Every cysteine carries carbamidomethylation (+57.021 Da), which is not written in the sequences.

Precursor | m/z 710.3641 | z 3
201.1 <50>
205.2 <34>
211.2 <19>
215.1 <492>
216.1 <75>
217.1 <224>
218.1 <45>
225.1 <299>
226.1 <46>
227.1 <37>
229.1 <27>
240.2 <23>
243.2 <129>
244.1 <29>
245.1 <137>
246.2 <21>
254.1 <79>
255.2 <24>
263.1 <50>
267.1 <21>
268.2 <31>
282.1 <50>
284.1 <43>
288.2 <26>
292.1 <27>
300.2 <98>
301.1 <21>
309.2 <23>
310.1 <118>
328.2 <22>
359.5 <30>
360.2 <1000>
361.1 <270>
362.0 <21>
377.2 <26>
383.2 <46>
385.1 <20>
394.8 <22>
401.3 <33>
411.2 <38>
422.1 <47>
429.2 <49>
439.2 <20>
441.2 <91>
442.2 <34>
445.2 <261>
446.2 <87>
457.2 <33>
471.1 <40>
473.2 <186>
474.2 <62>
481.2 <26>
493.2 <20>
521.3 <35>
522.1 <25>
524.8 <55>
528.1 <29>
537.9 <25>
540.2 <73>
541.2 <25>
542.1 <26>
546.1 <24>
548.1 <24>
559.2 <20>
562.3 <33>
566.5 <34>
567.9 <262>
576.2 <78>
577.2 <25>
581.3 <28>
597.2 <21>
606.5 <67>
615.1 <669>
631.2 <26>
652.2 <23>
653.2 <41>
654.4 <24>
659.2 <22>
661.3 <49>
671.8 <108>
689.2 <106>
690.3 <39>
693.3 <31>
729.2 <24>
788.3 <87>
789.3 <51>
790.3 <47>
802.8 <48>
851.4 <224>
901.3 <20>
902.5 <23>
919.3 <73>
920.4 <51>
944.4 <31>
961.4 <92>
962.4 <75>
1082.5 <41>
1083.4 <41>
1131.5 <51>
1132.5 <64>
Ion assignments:
- y2, 310.1
- y3, 441.2
- y4, 540.2
- y8, 961.4
- y10, 1131.5
- y11^2, 615.1
- y12^2, 671.8
- y15^2, 851.4
- y15^3, 567.9
- b2, 243.2
- b3, 300.2
- b4, 429.2
- b7, 788.3
- y2-H2O, 292.1
- b2-H2O, 225.1
- b3-H2O, 282.1
- b4-H2O, 411.2
- a2, 215.1
- y3 iso1, 442.2
- y4 iso1, 541.2
- b7 iso1, 789.3
Potential peptides:
  ELGEPFDIPGIGNHIVMYK 99%
Monoisotopic mass: 2128.0663 Da
Mass error: +2.0 ppm
Backbone bonds with an ion: 10 of 18
Measured neutral mass: 2128.070 Da

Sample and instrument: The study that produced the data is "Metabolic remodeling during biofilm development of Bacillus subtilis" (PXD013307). The sample derives from Bacillus subtilis subsp. subtilis NCIB 3610 = ATCC 6051 = DSM 10. Conditions of this sample: strain: NCIB 3610; material: pellicle biofilm cells; time: 32 h. Digest: trypsin. The method of fragmentation was HCD. Expect fragment mass errors of up to 0.5 m/z.